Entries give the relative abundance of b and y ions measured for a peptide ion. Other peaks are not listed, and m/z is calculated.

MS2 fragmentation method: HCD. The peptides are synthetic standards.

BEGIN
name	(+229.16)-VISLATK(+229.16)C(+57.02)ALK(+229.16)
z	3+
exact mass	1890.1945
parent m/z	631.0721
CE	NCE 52
"mass","Rel. Int. (%)","ion"
"329.239","100.0","b1+"
"376.276","45.0","y1+"
"442.323","38.0","b2+"
"489.360","13.0","y2+"
"529.355","47.0","b3+"
"560.397","9.0","y3+"
"586.394","3.0","b7++"
"642.439","17.0","b4+"
"713.476","13.0","b5+"
"720.428","10.0","y4+"
"814.524","4.0","b6+"
END

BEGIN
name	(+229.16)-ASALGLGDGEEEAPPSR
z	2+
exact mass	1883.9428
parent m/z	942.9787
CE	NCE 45
"mass","Rel. Int. (%)","ion"
"175.119","48.0","y1+"
"262.151","6.0","y2+"
"301.207","69.0","b1+"
"359.204","17.0","y3+"
"388.239","100.0","b2+"
"456.257","72.0","y4+"
"459.276","77.0","b3+"
"527.294","55.0","y5+"
"572.361","35.0","b4+"
"629.382","61.0","b5+"
"656.336","11.0","y6+"
"742.466","17.0","b6+"
"785.379","9.0","y7+"
"799.488","4.0","b7+"
"914.514","15.0","b8+"
"971.443","32.0","y9+"
"1100.578","6.0","b10+"
END

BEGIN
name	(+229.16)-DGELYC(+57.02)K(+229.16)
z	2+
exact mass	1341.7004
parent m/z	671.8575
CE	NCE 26
"mass","Rel. Int. (%)","ion"
"345.197","100.0","b1+"
"376.276","28.0","y1+"
"402.219","8.0","b2+"
"531.261","48.0","b3+"
"536.306","28.0","y2+"
"644.345","32.0","b4+"
"699.370","37.0","y3+"
"807.409","26.0","b5+"
"812.454","46.0","y4+"
"941.496","6.0","y5+"
"967.439","14.0","b6+"
"998.518","100.0","y6+"
END

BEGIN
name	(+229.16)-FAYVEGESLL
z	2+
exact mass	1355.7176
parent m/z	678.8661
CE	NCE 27
"mass","Rel. Int. (%)","ion"
"132.102","3.0","y1+"
"245.186","29.0","y2+"
"332.218","8.0","y3+"
"377.239","5.0","b1+"
"448.276","5.0","b2+"
"611.339","23.0","b3+"
"647.325","5.0","y6+"
"710.407","82.0","b4+"
"839.450","100.0","b5+"
"896.472","30.0","b6+"
"1025.514","39.0","b7+"
"1112.546","53.0","b8+"
"1225.630","3.0","b9+"
END

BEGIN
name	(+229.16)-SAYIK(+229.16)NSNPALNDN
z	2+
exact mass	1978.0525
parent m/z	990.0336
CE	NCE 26
"mass","Rel. Int. (%)","ion"
"248.088","1.0","y2+"
"317.202","3.0","b1+"
"362.131","4.0","y3+"
"388.239","4.0","b2+"
"475.215","4.0","y4+"
"551.303","7.0","b3+"
"611.863","3.0","b7++"
"643.305","39.0","y6+"
"664.387","9.0","b4+"
"668.885","31.0","b8++"
"717.411","8.0","b9++"
"752.930","47.0","b10++"
"757.348","5.0","y7+"
"809.472","82.0","b11++"
"844.380","1.0","y8+"
"866.493","42.0","b12++"
"924.007","100.0","b13++"
"958.422","3.0","y9+"
"1021.645","7.0","b5+"
"1135.688","3.0","b6+"
"1222.720","3.0","b7+"
"1315.680","2.0","y10+"
"1336.763","17.0","b8+"
"1428.764","1.0","y11+"
"1617.937","1.0","b11+"
END

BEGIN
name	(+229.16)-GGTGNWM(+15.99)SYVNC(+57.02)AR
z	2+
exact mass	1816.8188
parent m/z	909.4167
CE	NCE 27
"mass","Rel. Int. (%)","ion"
"175.119","52.6","y1+"
"246.156","13.2","y2+"
"287.192","23.7","b1+"
"344.213","13.2","b2+"
"406.187","13.2","y3+"
"445.261","31.6","b3+"
"502.282","10.5","b4+"
"520.230","29.0","y4+"
"616.325","44.7","b5+"
"619.298","15.8","y5+"
"766.324","5.3","y13++"
"782.361","18.4","y6+"
"802.405","31.6","b6+"
"869.393","100.0","y7+"
"949.440","18.4","b7+"
"1016.429","10.5","y8+"
"1036.472","10.5","b8+"
"1199.535","13.2","b9+"
"1298.604","13.2","b10+"
"1373.573","5.3","y11+"
END

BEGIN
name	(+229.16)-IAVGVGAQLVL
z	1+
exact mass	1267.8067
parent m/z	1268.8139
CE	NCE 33
"mass","Rel. Int. (%)","ion"
"231.170","11.0","y2+"
"343.254","83.0","b1+"
"344.254","14.0","y3+"
"414.291","83.0","b2+"
"513.360","69.0","b3+"
"570.381","81.0","b4+"
"669.450","73.0","b5+"
"726.471","47.0","b6+"
"797.508","56.0","b7+"
"925.567","100.0","b8+"
"1038.651","91.0","b9+"
"1137.719","69.0","b10+"
END

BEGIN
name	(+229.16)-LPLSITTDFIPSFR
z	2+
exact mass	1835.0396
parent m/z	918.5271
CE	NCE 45
"mass","Rel. Int. (%)","ion"
"175.119","57.0","y1+"
"322.187","14.0","y2+"
"343.254","100.0","b1+"
"409.219","6.0","y3+"
"440.307","13.0","b2+"
"506.272","60.0","y4+"
"553.391","17.0","b3+"
"619.356","10.0","y5+"
"640.423","27.0","b4+"
"753.507","8.0","b5+"
"766.425","63.0","y6+"
"854.555","2.0","b6+"
"881.452","5.0","y7+"
"982.499","4.0","y8+"
"1070.630","10.0","b8+"
"1083.547","5.0","y9+"
"1196.631","2.0","y10+"
"1283.663","3.0","y11+"
"1493.800","6.0","y13+"
END

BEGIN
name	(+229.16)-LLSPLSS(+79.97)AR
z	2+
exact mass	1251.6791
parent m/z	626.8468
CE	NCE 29
"mass","Rel. Int. (%)","ion"
"175.119","36.0","y1+"
"246.156","100.0","y2+"
"343.254","39.0","b1+"
"413.154","2.0","y3+"
"456.338","25.0","b2+"
"500.186","2.0","y4+"
"543.370","25.0","b3+"
"710.323","4.0","y6+"
"753.507","20.0","b5+"
"797.355","3.0","y7+"
"840.539","4.0","b6+"
END

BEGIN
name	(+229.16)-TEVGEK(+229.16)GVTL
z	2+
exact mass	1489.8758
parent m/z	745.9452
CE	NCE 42
"mass","Rel. Int. (%)","ion"
"233.150","6.0","y2+"
"331.218","37.0","b1+"
"460.260","100.0","b2+"
"551.829","23.0","b6++"
"559.329","36.0","b3+"
"580.340","63.0","b7++"
"616.350","23.0","b4+"
"629.874","28.0","b8++"
"680.398","12.0","b9++"
"745.393","44.0","b5+"
"746.497","25.0","y5+"
"875.540","7.0","y6+"
"932.561","29.0","y7+"
"1031.630","15.0","y8+"
"1159.672","3.0","b7+"
"1160.672","10.0","y9+"
END

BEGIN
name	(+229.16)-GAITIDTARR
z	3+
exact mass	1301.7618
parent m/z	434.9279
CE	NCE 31
"mass","Rel. Int. (%)","ion"
"175.119","24.0","y1+"
"201.632","2.0","y3++"
"252.156","100.0","y4++"
"287.192","3.0","b1+"
"309.670","6.0","y5++"
"331.220","1.0","y2+"
"358.229","19.0","b2+"
"366.212","3.0","y6++"
"402.257","3.0","y3+"
"416.735","4.0","y7++"
"471.313","34.0","b3+"
"473.277","2.0","y8++"
"503.305","8.0","y4+"
"508.796","2.0","y9++"
"564.832","13.0","b9++"
"572.361","41.0","b4+"
"618.332","9.0","y5+"
"685.445","5.0","b5+"
"731.416","3.0","y6+"
"800.472","38.0","b6+"
"832.464","2.0","y7+"
"901.519","1.0","b7+"
"972.556","1.0","b8+"
END

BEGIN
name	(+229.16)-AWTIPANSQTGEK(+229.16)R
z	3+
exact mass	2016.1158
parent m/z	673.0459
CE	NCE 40
"mass","Rel. Int. (%)","ion"
"175.119","22.0","y1+"
"266.692","16.0","y2++"
"301.207","57.0","b1+"
"331.213","1.0","y3++"
"359.724","2.0","y4++"
"410.248","4.0","y5++"
"474.277","2.0","y6++"
"487.287","38.0","b2+"
"532.377","15.0","y2+"
"574.815","5.0","y8++"
"588.334","100.0","b3+"
"610.333","3.0","y9++"
"658.860","56.0","y10++"
"661.419","2.0","y3+"
"701.418","74.0","b4+"
"715.402","8.0","y11++"
"718.441","7.0","y4+"
"765.925","5.0","y12++"
"798.471","2.0","b5+"
"819.489","9.0","y5+"
"858.965","5.0","y13++"
"869.508","8.0","b6+"
"922.009","7.0","b13++"
"947.547","4.0","y6+"
"983.551","3.0","b7+"
"1034.579","7.0","y7+"
"1070.583","3.0","b8+"
"1148.622","9.0","y8+"
"1219.659","9.0","y9+"
"1299.689","18.0","b10+"
"1316.712","70.0","y10+"
"1356.711","1.0","b11+"
"1429.796","5.0","y11+"
"1485.754","1.0","b12+"
"1530.844","4.0","y12+"
END